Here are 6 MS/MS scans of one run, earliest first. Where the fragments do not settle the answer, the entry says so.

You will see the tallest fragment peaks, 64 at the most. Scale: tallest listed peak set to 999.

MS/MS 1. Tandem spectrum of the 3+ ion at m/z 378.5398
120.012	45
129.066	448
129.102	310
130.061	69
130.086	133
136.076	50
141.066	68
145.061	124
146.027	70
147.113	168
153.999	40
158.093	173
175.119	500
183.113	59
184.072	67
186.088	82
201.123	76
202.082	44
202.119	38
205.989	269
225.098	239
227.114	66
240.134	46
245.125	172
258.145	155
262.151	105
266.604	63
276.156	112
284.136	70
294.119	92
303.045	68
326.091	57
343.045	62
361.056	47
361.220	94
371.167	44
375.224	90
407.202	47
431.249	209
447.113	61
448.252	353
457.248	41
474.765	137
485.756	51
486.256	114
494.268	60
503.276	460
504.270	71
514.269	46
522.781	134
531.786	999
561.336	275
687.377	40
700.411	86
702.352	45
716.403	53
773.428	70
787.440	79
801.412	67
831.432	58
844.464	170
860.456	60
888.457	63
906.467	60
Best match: AGGSGSRISVSR
Conf.: near certain
Runners-up: none close
Backbone bonds with an ion: 9 of 11
Organism: Homo sapiens
Measured neutral mass: 1132.598 Da
Assignments:
120.012	45	unknown
129.066	448	b2
129.102	310	unknown
130.061	69	unknown
130.086	133	unknown
136.076	50	unknown
141.066	68	unknown
145.061	124	GS internal
146.027	70	unknown
147.113	168	unknown
153.999	40	unknown
158.093	173	a3
175.119	500	y1
183.113	59	IS-18 internal
184.072	67	GGS-18 internal
186.088	82	b3
201.123	76	IS internal
202.082	44	GGS internal
202.119	38	unknown
205.989	269	unknown
225.098	239	unknown
227.114	66	unknown
240.134	46	unknown
245.125	172	y2-17
258.145	155	unknown
262.151	105	y2
266.604	63	unknown
276.156	112	unknown
284.136	70	unknown
294.119	92	unknown
303.045	68	unknown
326.091	57	unknown
343.045	62	unknown
361.056	47	unknown
361.220	94	y3
371.167	44	unknown
375.224	90	unknown
407.202	47	unknown
431.249	209	y8^2+
447.113	61	unknown
448.252	353	y4
457.248	41	unknown
474.765	137	y9^2+
485.756	51	unknown
486.256	114	unknown
494.268	60	y10-18^2+
503.276	460	y10^2+
504.270	71	unknown
514.269	46	unknown
522.781	134	y11-18^2+
531.786	999	y11^2+
561.336	275	y5
687.377	40	unknown
700.411	86	y6-17
702.352	45	unknown
716.403	53	unknown
773.428	70	unknown
787.440	79	y7-17
801.412	67	unknown
831.432	58	unknown
844.464	170	y8-17
860.456	60	unknown
888.457	63	unknown
906.467	60	unknown

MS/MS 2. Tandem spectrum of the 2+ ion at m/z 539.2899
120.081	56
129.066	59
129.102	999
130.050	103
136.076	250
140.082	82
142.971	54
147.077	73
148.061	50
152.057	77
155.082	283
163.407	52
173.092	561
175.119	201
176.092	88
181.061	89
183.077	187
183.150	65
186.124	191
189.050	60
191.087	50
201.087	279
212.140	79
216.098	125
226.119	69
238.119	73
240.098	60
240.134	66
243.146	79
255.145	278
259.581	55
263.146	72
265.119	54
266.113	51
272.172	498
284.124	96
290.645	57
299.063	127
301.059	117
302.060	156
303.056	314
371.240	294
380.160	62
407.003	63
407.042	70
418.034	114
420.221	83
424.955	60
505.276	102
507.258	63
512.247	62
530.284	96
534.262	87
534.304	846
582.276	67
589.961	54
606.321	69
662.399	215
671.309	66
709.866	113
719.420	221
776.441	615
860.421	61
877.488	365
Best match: EATGGKYVPR
Conf.: near certain
Runners-up: none close
Backbone bonds with an ion: 8 of 9
Measured neutral mass: 1076.565 Da
Assignments:
120.081	56	unknown
129.066	59	unknown
129.102	999	unknown
130.050	103	unknown
136.076	250	imm Y
140.082	82	unknown
142.971	54	unknown
147.077	73	unknown
148.061	50	unknown
152.057	77	unknown
155.082	283	unknown
163.407	52	unknown
173.092	561	a2
175.119	201	y1
176.092	88	unknown
181.061	89	unknown
183.077	187	b2-18
183.150	65	unknown
186.124	191	GK internal
189.050	60	unknown
191.087	50	unknown
201.087	279	b2
212.140	79	unknown
216.098	125	TGG internal
226.119	69	unknown
238.119	73	unknown
240.098	60	unknown
240.134	66	unknown
243.146	79	GGK internal
255.145	278	y2-17
259.581	55	unknown
263.146	72	unknown
265.119	54	unknown
266.113	51	unknown
272.172	498	y2
284.124	96	b3-18
290.645	57	unknown
299.063	127	unknown
301.059	117	unknown
302.060	156	unknown
303.056	314	unknown
371.240	294	y3
380.160	62	unknown
407.003	63	unknown
407.042	70	unknown
418.034	114	unknown
420.221	83	unknown
424.955	60	unknown
505.276	102	unknown
507.258	63	unknown
512.247	62	unknown
530.284	96	p-18^2+
534.262	87	unknown
534.304	846	y4
582.276	67	unknown
589.961	54	unknown
606.321	69	unknown
662.399	215	y5
671.309	66	unknown
709.866	113	unknown
719.420	221	y6
776.441	615	y7
860.421	61	unknown
877.488	365	y8

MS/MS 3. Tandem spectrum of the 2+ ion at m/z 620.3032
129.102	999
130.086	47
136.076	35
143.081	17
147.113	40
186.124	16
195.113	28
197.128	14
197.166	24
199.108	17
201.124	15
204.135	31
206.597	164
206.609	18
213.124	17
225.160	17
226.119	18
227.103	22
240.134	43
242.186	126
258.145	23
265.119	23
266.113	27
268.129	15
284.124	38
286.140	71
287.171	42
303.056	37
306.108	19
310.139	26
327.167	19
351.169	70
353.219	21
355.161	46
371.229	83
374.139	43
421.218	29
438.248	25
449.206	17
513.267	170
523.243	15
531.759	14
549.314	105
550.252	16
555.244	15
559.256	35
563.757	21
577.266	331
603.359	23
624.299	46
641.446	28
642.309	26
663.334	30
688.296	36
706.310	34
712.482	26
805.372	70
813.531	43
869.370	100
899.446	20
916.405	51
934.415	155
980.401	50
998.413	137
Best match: LKEYEPEM[Oxidation]GK
Conf.: near certain
Runners-up: none close
Backbone bonds with an ion: 8 of 9
Measured neutral mass: 1238.592 Da
Assignments:
129.102	999	y1-18
130.086	47	y1-17
136.076	35	imm Y
143.081	17	unknown
147.113	40	y1
186.124	16	y2-18
195.113	28	unknown
197.128	14	unknown
197.166	24	unknown
199.108	17	unknown
201.124	15	unknown
204.135	31	y2
206.597	164	unknown
206.609	18	unknown
213.124	17	unknown
225.160	17	b2-17
226.119	18	unknown
227.103	22	unknown
240.134	43	unknown
242.186	126	b2
258.145	23	unknown
265.119	23	unknown
266.113	27	unknown
268.129	15	unknown
284.124	38	unknown
286.140	71	unknown
287.171	42	y3-64
303.056	37	unknown
306.108	19	unknown
310.139	26	unknown
327.167	19	unknown
351.169	70	y3
353.219	21	b3-18
355.161	46	unknown
371.229	83	b3
374.139	43	PEM[Oxidation] internal
421.218	29	unknown
438.248	25	unknown
449.206	17	unknown
513.267	170	y5-64
523.243	15	unknown
531.759	14	y9-64^2+
549.314	105	unknown
550.252	16	KEYE internal
555.244	15	y9-17^2+
559.256	35	y5-18
563.757	21	y9^2+
577.266	331	y5
603.359	23	unknown
624.299	46	unknown
641.446	28	unknown
642.309	26	y6-64
663.334	30	b5
688.296	36	y6-18
706.310	34	y6
712.482	26	unknown
805.372	70	y7-64
813.531	43	unknown
869.370	100	y7
899.446	20	unknown
916.405	51	unknown
934.415	155	y8-64
980.401	50	y8-18
998.413	137	y8

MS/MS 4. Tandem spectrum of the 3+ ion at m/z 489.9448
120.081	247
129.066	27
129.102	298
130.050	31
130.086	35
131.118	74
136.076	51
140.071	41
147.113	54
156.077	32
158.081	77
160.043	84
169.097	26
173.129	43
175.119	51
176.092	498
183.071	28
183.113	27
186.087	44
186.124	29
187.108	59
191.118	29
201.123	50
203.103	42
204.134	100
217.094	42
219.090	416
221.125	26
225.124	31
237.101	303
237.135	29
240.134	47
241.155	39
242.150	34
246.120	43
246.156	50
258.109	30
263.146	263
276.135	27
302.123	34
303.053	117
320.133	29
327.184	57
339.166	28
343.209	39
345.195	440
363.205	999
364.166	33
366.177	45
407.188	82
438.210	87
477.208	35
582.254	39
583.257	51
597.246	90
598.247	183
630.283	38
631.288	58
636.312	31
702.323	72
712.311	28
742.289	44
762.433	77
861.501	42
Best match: LQEVHVSKETIGK
Conf.: likely
Runners-up: none close
Measured neutral mass: 1466.813 Da
Assignments:
120.081	247	unknown
129.066	27	unknown
129.102	298	y1-18
130.050	31	unknown
130.086	35	y1-17
131.118	74	unknown
136.076	51	unknown
140.071	41	unknown
147.113	54	y1
156.077	32	unknown
158.081	77	unknown
160.043	84	unknown
169.097	26	unknown
173.129	43	unknown
175.119	51	unknown
176.092	498	unknown
183.071	28	unknown
183.113	27	unknown
186.087	44	unknown
186.124	29	y2-18
187.108	59	y2-17
191.118	29	unknown
201.123	50	y4-17^2+
203.103	42	unknown
204.134	100	y2
217.094	42	unknown
219.090	416	unknown
221.125	26	unknown
225.124	31	b2-17
237.101	303	unknown
237.135	29	unknown
240.134	47	unknown
241.155	39	unknown
242.150	34	b2
246.120	43	unknown
246.156	50	unknown
258.109	30	unknown
263.146	263	unknown
276.135	27	unknown
302.123	34	unknown
303.053	117	unknown
320.133	29	unknown
327.184	57	unknown
339.166	28	unknown
343.209	39	unknown
345.195	440	unknown
363.205	999	unknown
364.166	33	unknown
366.177	45	unknown
407.188	82	unknown
438.210	87	unknown
477.208	35	unknown
582.254	39	unknown
583.257	51	unknown
597.246	90	unknown
598.247	183	unknown
630.283	38	unknown
631.288	58	unknown
636.312	31	unknown
702.323	72	unknown
712.311	28	unknown
742.289	44	unknown
762.433	77	y7
861.501	42	y8

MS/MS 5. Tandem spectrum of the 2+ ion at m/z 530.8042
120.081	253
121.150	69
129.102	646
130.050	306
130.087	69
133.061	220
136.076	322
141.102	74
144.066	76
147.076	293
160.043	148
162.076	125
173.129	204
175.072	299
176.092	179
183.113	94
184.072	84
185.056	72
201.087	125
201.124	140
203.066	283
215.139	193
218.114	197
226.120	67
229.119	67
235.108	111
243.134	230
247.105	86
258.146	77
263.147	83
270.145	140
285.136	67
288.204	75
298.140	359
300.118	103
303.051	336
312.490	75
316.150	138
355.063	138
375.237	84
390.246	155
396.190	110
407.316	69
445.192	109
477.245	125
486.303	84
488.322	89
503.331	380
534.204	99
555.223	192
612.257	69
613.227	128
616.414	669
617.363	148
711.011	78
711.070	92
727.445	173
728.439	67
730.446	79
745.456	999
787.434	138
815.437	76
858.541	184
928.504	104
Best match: DSLELIRSK
Conf.: near certain
Runners-up: none close
Backbone bonds with an ion: 5 of 8
Organism: Homo sapiens
Measured neutral mass: 1059.594 Da
Assignments:
120.081	253	unknown
121.150	69	unknown
129.102	646	y1-18
130.050	306	unknown
130.087	69	y1-17
133.061	220	unknown
136.076	322	unknown
141.102	74	unknown
144.066	76	unknown
147.076	293	unknown
160.043	148	unknown
162.076	125	unknown
173.129	204	unknown
175.072	299	a2
176.092	179	unknown
183.113	94	unknown
184.072	84	unknown
185.056	72	b2-18
201.087	125	unknown
201.124	140	unknown
203.066	283	b2
215.139	193	unknown
218.114	197	unknown
226.120	67	unknown
229.119	67	unknown
235.108	111	unknown
243.134	230	unknown
247.105	86	unknown
258.146	77	unknown
263.147	83	unknown
270.145	140	unknown
285.136	67	unknown
288.204	75	unknown
298.140	359	b3-18
300.118	103	unknown
303.051	336	unknown
312.490	75	unknown
316.150	138	b3
355.063	138	unknown
375.237	84	unknown
390.246	155	y3
396.190	110	unknown
407.316	69	unknown
445.192	109	b4
477.245	125	unknown
486.303	84	y4-17
488.322	89	unknown
503.331	380	y4
534.204	99	unknown
555.223	192	unknown
612.257	69	unknown
613.227	128	unknown
616.414	669	y5
617.363	148	unknown
711.011	78	unknown
711.070	92	unknown
727.445	173	y6-18
728.439	67	unknown
730.446	79	unknown
745.456	999	y6
787.434	138	unknown
815.437	76	unknown
858.541	184	y7
928.504	104	unknown

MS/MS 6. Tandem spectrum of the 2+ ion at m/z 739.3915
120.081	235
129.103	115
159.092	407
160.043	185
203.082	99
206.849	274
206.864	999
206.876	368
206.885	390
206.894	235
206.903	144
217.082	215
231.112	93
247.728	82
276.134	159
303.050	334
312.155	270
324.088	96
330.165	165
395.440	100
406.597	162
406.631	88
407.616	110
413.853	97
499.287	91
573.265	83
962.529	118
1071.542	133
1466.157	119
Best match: DTLWGIQKELQF
Conf.: very likely
Runners-up: none close
Backbone bonds with an ion: 5 of 11
Organism: Homo sapiens
Measured neutral mass: 1476.768 Da
Assignments:
120.081	235	imm F
129.103	115	unknown
159.092	407	imm W
160.043	185	unknown
203.082	99	unknown
206.849	274	unknown
206.864	999	unknown
206.876	368	unknown
206.885	390	unknown
206.894	235	unknown
206.903	144	unknown
217.082	215	b2
231.112	93	unknown
247.728	82	unknown
276.134	159	y2-18
303.050	334	unknown
312.155	270	b3-18
324.088	96	unknown
330.165	165	b3
395.440	100	unknown
406.597	162	unknown
406.631	88	unknown
407.616	110	unknown
413.853	97	unknown
499.287	91	IQKE internal
573.265	83	b5
962.529	118	y8
1071.542	133	b9
1466.157	119	unknown

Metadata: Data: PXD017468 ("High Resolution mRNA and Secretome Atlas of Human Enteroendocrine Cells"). The analysed material came from Homo sapiens. Human gut organoids were induced to form enteroendocrine cells by transient NEUROG3 expression to map the hormones and peptides these cells secrete. Conditioned media from forskolin-stimulated organoids were split by a 10 kDa filter, and the endogenous peptide filtrate was analysed by LC-MS. Ileal enteroendocrine organoid secretomes are compared with control organoids in triplicate. Recorded for this sample: material: organoid conditioned medium; treatment: forskolin; dose: 10 µM; time: 24 h secretion after 5 days differentiation; extract: 10 kDa filtrate, endogenous peptides. Proteolysis was carried out with trypsin. Acquisition details: instrument Q Exactive HF, fragmentation HCD.